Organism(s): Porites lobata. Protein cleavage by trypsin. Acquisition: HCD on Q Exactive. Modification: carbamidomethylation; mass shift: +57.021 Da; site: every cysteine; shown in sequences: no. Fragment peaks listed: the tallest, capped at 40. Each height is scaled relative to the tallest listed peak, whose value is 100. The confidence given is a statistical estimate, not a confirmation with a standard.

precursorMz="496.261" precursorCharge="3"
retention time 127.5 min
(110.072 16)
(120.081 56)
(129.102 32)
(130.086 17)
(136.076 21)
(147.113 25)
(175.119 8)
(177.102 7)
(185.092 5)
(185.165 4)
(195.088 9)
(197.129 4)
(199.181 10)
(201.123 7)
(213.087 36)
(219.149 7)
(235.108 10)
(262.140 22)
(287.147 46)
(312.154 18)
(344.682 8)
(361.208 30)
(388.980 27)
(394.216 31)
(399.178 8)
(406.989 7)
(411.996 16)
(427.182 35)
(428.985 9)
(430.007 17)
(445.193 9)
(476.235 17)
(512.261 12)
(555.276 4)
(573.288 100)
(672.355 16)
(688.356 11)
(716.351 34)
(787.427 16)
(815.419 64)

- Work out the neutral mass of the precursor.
  The calculation (m/z − 1.00728) × 3 returns 1485.761 Da.

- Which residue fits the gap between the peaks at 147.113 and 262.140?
  Measured gap 115.027 versus residue mass 115.027: a match to aspartate (D).

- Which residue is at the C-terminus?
  Lysine (K).

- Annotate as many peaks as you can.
  147.113: y1 +K; 262.140: y2 +D; 361.208: y3 +V; 476.235: y4 +D; 573.288: y5 +P; 287.147: y5++; 672.355: y6 +V; 399.178: b4; 512.261: b5 +I; 716.351: b7 +GF; 815.419: b8 +V; 129.102: y1-H2O; 130.086: y1-NH3; 555.276: y5-H2O; 177.102: a2; 688.356: a7; 787.427: a8; 185.092: int. PD-CO; 195.088: int. GH; 197.129: int. VP; 213.087: int. PD; 312.154: int. VPD; 427.182: int. PDVD; 110.072: Imm-H; 120.081: Imm-F

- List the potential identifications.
  * GFGHIGFVVPDVDK | near certain, 99%

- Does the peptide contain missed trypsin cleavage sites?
  No missed sites.

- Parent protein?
  lactoylglutathione lyase (PLOB_00008721, A0ABN8QT14), residues 116 to 129.

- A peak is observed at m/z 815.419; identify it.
  The signal at m/z 815.419 is annotated b8: the first 8 residues (GFGHIGFV), charge 1+.

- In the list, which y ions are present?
  y1, y2, y3, y4, y5 and y6.